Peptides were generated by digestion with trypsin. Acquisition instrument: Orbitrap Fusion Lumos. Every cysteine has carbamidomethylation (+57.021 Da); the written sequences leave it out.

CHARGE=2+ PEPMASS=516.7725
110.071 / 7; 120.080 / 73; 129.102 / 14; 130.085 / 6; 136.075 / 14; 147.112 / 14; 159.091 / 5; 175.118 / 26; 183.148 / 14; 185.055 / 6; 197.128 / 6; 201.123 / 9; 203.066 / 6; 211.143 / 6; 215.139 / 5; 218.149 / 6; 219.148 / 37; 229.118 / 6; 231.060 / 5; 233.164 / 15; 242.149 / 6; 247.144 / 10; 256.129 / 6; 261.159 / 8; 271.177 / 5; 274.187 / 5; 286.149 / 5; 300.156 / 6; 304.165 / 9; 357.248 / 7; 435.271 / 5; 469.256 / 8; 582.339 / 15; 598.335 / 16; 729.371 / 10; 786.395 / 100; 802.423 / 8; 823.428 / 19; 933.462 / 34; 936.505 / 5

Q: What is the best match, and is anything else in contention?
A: VFGMYLFR (99%)

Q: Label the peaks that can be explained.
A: 175.118 is y1; 435.271 is y3; 598.335 is y4; 729.371 is y5; 786.395 is y6; 933.462 is y7; 247.144 is b2; 304.165 is b3; 219.148 is a2; 233.164 is internal-LF-CO; 261.159 is internal-LF; 120.080 is imm F; 136.075 is imm Y